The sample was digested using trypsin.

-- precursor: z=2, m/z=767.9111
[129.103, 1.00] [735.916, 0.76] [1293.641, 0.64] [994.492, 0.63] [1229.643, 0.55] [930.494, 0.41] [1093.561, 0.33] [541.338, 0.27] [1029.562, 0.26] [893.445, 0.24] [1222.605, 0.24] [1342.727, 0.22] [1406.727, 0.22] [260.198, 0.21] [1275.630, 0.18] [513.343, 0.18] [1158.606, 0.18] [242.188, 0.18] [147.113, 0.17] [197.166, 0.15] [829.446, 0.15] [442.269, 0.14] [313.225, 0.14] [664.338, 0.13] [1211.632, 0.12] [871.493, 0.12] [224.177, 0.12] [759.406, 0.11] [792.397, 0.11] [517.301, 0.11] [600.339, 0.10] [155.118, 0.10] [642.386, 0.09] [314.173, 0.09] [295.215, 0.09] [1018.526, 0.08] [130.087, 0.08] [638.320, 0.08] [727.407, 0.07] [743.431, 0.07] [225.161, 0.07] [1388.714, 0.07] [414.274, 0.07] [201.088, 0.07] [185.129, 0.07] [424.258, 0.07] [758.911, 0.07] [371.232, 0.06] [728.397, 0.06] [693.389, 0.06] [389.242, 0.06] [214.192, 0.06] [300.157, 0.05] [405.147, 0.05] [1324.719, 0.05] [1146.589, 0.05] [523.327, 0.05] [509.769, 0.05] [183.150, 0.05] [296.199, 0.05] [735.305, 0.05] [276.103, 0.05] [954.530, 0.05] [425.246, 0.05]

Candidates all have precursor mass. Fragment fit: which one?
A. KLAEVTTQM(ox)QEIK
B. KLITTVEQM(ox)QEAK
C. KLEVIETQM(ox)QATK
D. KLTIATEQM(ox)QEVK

Option A, KLAEVTTQM(ox)QEIK. b and y ions that find a matching peak: 25 for A, 5 for B, 6 for C and 5 for D.

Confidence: 0.99
Fragment annotation: 129.103 -> y1-18; 130.087 -> y1-17; 147.113 -> y1; 185.129 -> internal LA; 201.088 -> internal AE; 214.192 -> a2; 224.177 -> b2-18; 225.161 -> b2-17; 242.188 -> b2; 260.198 -> y2; 276.103 -> internal QM(ox); 295.215 -> b3-18; 296.199 -> b3-17; 300.157 -> internal AEV; 313.225 -> b3; 314.173 -> internal LAE; 371.232 -> y3-18; 389.242 -> y3; 405.147 -> internal M(ox)QE; 414.274 -> a4; 424.258 -> b4-18; 425.246 -> b4-17; 442.269 -> b4; 509.769 -> b9^2+; 513.343 -> a5; 517.301 -> y4; 523.327 -> b5-18; 541.338 -> b5; 600.339 -> y5-64; 638.320 -> b11^2+; 642.386 -> b6; 664.338 -> y5; 728.397 -> y6-64; 735.916 -> parent-64^2+; 743.431 -> b7; 758.911 -> parent-18^2+; 759.406 -> parent-17^2+; 792.397 -> y6; 829.446 -> y7-64; 871.493 -> b8; 893.445 -> y7; 930.494 -> y8-64; 954.530 -> b9-64; 994.492 -> y8; 1018.526 -> b9; 1029.562 -> y9-64; 1093.561 -> y9; 1146.589 -> b10; 1158.606 -> y10-64; 1211.632 -> b11-64; 1222.605 -> y10; 1229.643 -> y11-64; 1275.630 -> b11; 1293.641 -> y11; 1324.719 -> b12-64; 1342.727 -> y12-64; 1388.714 -> b12; 1406.727 -> y12